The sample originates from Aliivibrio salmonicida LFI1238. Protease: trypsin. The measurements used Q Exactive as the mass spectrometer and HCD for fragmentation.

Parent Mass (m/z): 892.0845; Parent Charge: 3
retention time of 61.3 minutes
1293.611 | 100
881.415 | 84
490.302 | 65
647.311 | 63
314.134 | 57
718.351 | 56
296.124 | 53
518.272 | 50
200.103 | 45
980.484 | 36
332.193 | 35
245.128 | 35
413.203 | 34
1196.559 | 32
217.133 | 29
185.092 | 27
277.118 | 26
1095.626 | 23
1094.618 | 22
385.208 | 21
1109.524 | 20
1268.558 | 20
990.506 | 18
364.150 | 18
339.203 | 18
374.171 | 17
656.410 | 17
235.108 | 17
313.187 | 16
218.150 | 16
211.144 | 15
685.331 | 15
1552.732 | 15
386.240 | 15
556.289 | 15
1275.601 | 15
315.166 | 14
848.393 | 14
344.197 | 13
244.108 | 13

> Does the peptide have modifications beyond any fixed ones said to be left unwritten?
Nope.

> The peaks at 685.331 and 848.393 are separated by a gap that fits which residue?
They sit 163.062 apart, and that matches tyrosine (Y) (residue mass 163.063).

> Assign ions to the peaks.
PS internal (185.092), b2 (200.103), IP internal (211.144), y2 (218.150), SF internal (235.108), GW internal (244.108), FE internal (277.118), PSE-H2O internal (296.124), b3 (313.187), PSE internal (314.134), y3-NH3 (315.166), y3 (332.193), SFE internal (364.150), PSEV internal (413.203), y4 (518.272), b5 (556.289), y5 (647.311), b6 (685.331), y6 (718.351), b7 (848.393), y7 (881.415), y8 (980.484), y9 (1109.524), y10 (1196.559), b11 (1268.558), y11-H2O (1275.601), y11 (1293.611)

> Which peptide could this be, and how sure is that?
* AQLGWEYGSFEIPSEVYAEWNAK	almost certain
Further peaks fit a co-eluting peptide: KSGLPLQLAGEPFETIENAWPFVK (3+, m/z 891.14): b4 (386.240), y4 (490.302), y8 (990.506), b11 (1094.618)